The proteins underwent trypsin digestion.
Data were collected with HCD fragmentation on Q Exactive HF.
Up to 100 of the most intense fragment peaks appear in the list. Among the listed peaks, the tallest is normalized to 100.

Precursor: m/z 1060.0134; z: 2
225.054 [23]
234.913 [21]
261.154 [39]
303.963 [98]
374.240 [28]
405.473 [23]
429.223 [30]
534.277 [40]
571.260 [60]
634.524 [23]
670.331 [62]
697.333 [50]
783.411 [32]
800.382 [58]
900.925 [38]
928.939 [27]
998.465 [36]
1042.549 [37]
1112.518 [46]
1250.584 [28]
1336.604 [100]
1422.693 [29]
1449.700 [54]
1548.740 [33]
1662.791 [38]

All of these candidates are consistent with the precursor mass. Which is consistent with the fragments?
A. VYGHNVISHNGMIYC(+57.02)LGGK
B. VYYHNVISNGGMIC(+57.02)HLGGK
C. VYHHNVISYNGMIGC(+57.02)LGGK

VYGHNVISHNGMIYC(+57.02)LGGK, listed as A. A count of matched b and y ions gives 15 for A, 3 for B and 4 for C.

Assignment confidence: 99%
Assignments:
y3: 261.154
y4: 374.240
y5: 534.277
b5: 571.260
b6: 670.331
y6: 697.333
b7: 783.411
y17²⁺: 928.939
y9: 998.465
y10: 1112.518
y12: 1336.604
b13: 1422.693
y13: 1449.700
y14: 1548.740
y15: 1662.791